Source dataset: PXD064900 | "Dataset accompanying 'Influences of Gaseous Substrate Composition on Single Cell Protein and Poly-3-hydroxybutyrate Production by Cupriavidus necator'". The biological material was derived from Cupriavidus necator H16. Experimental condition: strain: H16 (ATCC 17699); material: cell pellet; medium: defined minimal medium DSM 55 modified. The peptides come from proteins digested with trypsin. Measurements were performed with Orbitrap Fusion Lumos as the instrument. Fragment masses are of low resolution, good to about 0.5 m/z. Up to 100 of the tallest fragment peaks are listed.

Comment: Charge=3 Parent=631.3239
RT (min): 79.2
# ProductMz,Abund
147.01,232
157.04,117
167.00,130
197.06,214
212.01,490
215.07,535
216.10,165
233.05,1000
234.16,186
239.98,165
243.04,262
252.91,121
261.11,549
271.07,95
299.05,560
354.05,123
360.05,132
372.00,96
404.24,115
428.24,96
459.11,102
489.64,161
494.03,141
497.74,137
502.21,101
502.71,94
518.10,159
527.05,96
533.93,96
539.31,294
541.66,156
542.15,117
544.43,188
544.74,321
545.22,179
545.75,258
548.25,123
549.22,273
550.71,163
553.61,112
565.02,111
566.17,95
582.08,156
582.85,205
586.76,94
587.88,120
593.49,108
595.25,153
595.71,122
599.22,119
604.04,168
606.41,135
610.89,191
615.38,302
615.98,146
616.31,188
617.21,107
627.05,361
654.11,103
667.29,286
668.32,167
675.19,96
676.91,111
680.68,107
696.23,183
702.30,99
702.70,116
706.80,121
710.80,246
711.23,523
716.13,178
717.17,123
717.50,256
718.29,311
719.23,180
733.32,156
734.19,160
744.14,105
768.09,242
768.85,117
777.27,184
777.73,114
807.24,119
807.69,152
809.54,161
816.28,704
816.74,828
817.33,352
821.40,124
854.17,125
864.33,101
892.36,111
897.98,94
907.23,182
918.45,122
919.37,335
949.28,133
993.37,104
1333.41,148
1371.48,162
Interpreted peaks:
- 147.01: y1
- 360.05: y3
- 717.50: y6
- 489.64: y8++
- 667.29: y11++
- 711.23: y12++
- 768.09: y13++
- 544.74: y14+++
- 233.05: a2
- 243.04: b2-H2O or y2-H2O
- 261.11: y2 or b2
- 816.28: y14++ or b14++
- 864.33: y7 or b15-H2O++
Candidate sequences:
1. IFPNSPEENFTQKVNK, probability 0.99
Monoisotopic mass: 1890.9476 Da
Bond coverage: 8 of 15
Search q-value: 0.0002
Source protein: Large ribosomal subunit protein uL4 (rplD, Q0K620)
Organism: Cupriavidus necator
Neutral mass: 1890.950 Da
Residues the ladder does not order: I1-F2, P6-E8, N9-F10, T11-K13, V14-N15